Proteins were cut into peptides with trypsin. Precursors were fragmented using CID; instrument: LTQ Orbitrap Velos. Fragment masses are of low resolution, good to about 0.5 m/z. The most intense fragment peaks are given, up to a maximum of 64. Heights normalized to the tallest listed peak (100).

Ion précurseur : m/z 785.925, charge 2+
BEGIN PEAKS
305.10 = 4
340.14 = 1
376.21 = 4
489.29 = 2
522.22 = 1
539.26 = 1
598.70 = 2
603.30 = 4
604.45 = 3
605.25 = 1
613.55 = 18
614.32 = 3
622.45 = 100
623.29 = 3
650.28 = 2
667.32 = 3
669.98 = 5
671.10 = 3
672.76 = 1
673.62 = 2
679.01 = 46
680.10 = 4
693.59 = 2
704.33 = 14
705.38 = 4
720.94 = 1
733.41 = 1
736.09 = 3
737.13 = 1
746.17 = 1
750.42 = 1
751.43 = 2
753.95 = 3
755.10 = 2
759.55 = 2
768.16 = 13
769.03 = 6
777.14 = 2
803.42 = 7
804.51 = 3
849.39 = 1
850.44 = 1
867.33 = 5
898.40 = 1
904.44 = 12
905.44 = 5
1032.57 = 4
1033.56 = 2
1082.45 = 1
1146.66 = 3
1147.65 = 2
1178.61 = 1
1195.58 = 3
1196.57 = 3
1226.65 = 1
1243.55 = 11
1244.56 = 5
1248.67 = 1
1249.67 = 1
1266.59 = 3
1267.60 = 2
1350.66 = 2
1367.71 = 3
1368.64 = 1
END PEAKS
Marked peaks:
305.10	y3
376.21	y4
489.29	y5
603.30	y6
613.55	y12-H2O^2+
622.45	y12^2+
667.32	b6
679.01	y13^2+
704.33	y7
705.38	y7 13C
768.16	b7
769.03	b7 13C
803.42	y8
804.51	y8 13C
867.33	b8
904.44	y9
905.44	y9 13C
1032.57	y10
1033.56	y10 13C
1082.45	b10
1146.66	y11
1147.65	y11 13C
1195.58	b11
1243.55	y12
1244.56	y12 13C
1266.59	b12
1267.60	b12 13C
1367.71	b13
1368.64	b13 13C
Match: VDLPNQTVTNLATGK
Confidence in the match: 99%
Modifications: none
Intensity explained: 81%
Measured neutral mass: 1569.835 Da